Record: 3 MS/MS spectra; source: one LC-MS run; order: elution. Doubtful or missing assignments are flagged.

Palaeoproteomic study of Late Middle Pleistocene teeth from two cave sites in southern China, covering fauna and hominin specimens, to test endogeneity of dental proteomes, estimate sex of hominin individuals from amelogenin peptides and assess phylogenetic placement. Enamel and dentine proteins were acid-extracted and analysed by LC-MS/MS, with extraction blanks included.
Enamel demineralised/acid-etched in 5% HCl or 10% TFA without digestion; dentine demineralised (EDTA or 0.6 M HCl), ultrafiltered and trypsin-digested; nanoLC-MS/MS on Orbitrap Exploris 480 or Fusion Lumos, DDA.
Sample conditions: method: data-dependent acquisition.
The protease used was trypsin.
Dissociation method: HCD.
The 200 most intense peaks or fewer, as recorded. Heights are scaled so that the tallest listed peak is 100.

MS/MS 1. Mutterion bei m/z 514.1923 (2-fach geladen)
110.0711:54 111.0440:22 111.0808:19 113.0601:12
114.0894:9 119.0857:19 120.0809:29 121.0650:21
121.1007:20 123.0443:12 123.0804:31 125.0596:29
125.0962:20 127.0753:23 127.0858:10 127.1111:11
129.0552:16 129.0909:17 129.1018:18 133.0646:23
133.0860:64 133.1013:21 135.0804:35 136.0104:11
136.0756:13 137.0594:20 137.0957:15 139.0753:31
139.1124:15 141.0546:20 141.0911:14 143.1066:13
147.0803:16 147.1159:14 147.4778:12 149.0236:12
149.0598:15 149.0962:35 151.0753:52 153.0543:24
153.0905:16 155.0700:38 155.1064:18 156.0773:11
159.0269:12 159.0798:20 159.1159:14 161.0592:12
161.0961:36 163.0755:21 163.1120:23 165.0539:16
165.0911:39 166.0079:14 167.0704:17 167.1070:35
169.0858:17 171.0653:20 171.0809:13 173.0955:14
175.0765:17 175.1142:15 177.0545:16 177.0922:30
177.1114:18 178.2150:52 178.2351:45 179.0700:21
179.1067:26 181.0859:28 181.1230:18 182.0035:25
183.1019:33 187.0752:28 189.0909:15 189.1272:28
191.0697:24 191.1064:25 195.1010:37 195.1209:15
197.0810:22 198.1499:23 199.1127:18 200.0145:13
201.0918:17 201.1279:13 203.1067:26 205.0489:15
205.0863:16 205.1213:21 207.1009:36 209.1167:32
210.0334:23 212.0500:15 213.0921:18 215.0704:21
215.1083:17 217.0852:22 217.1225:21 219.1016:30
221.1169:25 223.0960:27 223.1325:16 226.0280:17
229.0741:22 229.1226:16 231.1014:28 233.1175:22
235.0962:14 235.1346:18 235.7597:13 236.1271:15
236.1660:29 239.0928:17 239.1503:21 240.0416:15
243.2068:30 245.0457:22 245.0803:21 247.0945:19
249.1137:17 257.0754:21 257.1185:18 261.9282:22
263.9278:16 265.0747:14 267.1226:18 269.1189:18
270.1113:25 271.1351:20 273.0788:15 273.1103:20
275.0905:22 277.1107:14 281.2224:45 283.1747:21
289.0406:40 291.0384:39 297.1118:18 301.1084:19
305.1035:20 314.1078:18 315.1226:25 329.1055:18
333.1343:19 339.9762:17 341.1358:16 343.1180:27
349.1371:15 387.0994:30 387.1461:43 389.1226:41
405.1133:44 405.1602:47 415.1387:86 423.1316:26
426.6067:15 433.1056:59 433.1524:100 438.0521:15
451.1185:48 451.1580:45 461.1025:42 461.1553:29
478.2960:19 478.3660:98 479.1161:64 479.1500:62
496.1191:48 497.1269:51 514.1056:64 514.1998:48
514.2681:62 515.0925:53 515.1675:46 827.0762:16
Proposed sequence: C[+57.0215]DEC[+57.0215]GKAST [0.65]
Fragment ions:
- y2, 207.1009
- b3-H2O, 387.0994
- b3, 405.1133

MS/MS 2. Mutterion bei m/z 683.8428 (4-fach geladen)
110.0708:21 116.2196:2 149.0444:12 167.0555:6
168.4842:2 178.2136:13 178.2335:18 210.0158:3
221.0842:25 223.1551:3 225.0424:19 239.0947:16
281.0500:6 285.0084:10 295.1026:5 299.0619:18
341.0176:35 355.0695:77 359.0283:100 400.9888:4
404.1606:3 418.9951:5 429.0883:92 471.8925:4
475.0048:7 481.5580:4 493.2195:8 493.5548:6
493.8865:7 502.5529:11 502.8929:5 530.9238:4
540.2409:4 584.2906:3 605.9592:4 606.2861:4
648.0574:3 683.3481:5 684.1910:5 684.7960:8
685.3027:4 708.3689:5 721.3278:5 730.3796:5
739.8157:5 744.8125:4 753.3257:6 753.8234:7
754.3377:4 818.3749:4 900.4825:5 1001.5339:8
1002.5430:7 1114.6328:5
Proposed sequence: RFDHM[+15.9949]QQHSGQHLITAVADHLFK [0.60]
Fragment ions:
- immonium H, 110.0708
- b12^3+, 502.5529
- b13^3+, 540.2409
- y6, 730.3796
- b12-NH3^2+, 744.8125
- b12^2+, 753.3257
- b12^2+ iso1, 753.8234
- y8, 900.4825
- y9, 1001.5339
- y9 iso1, 1002.5430
- y10, 1114.6328

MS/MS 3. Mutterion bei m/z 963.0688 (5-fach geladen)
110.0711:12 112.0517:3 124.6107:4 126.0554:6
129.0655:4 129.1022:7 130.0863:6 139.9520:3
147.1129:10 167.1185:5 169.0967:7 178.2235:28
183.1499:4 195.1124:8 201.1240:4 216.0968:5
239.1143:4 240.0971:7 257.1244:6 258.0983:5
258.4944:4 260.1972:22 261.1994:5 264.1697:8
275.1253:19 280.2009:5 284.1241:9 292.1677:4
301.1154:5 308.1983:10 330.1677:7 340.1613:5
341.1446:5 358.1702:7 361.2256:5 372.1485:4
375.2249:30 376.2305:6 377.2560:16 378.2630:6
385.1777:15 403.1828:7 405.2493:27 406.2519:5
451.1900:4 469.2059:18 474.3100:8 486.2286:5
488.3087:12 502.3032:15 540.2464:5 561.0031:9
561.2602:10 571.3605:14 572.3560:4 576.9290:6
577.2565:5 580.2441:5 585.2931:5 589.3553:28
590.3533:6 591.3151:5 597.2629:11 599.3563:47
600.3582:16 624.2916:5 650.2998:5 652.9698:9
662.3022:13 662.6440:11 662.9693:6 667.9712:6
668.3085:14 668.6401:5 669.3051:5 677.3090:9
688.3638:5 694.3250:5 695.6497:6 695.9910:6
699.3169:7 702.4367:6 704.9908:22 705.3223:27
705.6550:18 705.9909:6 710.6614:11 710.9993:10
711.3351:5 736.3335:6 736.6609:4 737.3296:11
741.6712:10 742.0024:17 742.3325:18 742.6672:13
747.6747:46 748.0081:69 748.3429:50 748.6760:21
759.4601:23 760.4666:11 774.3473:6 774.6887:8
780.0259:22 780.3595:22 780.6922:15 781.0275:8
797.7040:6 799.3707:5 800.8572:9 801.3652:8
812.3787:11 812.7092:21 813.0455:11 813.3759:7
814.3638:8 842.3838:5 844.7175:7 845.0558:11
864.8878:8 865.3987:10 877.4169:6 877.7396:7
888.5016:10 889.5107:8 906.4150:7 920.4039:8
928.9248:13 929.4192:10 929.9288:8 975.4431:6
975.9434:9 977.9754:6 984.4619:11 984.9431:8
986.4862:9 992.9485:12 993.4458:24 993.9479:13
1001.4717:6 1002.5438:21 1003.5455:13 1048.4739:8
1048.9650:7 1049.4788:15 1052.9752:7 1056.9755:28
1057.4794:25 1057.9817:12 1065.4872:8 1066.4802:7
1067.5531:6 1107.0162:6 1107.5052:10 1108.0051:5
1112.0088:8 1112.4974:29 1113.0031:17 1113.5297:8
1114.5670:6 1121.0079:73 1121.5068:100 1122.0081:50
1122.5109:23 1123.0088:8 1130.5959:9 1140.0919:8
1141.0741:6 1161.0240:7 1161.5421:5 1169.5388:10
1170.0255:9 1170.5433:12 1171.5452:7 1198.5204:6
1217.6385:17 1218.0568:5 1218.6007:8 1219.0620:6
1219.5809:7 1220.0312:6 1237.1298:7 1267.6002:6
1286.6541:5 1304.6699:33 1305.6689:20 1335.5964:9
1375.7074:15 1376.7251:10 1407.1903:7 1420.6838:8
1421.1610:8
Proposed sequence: EGNSSQNWQRFYQLTKLLDSM[+15.9949]HEVVENLLNYC[+57.0215]FQTFLDK [0.45]; else SLC[+57.0215]PWVSYLPQPYAELEEVSSHVGKVFM[+15.9949]ARNYEFLAYEASK [0.15]
The evidence is split between these peptides.
Fragment ions (best match):
- immonium H, 110.0711
- y1-H2O, 129.1022
- y1-NH3, 130.0863
- y1, 147.1129
- b3, 301.1154
- y3, 375.2249
- y3 iso1, 376.2305
- y10^2+, 668.3085
- b16-NH3^2+, 975.9434
- b16^2+, 984.4619
- y10, 1335.5964